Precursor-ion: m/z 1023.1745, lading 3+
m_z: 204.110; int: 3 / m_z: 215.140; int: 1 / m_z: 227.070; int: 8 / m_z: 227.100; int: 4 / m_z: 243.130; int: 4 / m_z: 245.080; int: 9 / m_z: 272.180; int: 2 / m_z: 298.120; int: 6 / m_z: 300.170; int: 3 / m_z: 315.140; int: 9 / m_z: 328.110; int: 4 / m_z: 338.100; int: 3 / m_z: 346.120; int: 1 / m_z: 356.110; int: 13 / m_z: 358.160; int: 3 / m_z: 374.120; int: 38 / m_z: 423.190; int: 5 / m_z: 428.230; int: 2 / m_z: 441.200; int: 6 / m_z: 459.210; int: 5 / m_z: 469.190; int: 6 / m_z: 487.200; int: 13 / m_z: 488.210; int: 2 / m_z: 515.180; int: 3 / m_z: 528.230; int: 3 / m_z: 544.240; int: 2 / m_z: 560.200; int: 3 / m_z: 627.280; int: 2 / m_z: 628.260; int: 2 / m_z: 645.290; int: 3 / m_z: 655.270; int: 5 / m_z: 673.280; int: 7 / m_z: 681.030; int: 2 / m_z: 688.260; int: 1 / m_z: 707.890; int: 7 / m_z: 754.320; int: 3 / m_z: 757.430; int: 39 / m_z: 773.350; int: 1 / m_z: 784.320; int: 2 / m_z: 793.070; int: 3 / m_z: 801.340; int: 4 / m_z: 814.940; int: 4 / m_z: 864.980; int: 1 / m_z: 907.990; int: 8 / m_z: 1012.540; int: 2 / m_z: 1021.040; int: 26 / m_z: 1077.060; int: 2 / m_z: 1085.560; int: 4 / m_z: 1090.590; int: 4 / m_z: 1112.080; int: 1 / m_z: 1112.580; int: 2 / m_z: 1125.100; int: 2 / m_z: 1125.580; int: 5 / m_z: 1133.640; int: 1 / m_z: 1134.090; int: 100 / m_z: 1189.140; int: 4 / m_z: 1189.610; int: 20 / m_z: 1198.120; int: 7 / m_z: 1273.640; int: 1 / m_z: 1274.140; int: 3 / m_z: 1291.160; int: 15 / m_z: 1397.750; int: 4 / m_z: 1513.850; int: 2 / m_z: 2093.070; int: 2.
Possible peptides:
- EDEIWQPEPESVDVPARPITNTFLER (probable, 90%)
PTMs: none
Precursor mass error: +2.7 ppm
Bonds covered: 12 of 25
From protein: Amine oxidase [flavin-containing] B (Maob, P19643)
Residues: 459-484
Protein's organism: Rattus norvegicus
Termini: one end was not made by the enzyme
Order taken from the database: E1-D2, P9-E10, S11-V12, P15-R17, P18-R26
Peak annotations: y9 (1090.590); y12++ (707.890); y13 (1513.850); y13++ (757.430); y14++ (814.940); y16++ (907.990); y18++ (1021.040); y19++ (1085.560); y20++ (1134.090); y21++ (1198.120); y22++ (1291.160); b2 (245.080); b3 (374.120); b4 (487.200); b5 (673.280); b6 (801.340); y12-NH3 (1397.750); y18-NH3++ (1012.540); y19-NH3++ (1077.060); y20-H2O++ (1125.100); y20-NH3++ (1125.580); y21-NH3++ (1189.610); b2-H2O (227.070); b3-H2O (356.110); b4-H2O (469.190); b5-H2O (655.270); b6-NH3 (784.320); a3 (346.120); a4 (459.210); a5 (645.290); a6 (773.350); internal IT (215.140); internal IW (300.170); internal DEI (358.160); internal IWQ (428.230); internal PESVD (528.230); internal DEIW (544.240)

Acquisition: This sample is of Rattus norvegicus origin. Protease for the digest: trypsin. Instrument | Q Exactive HF-X.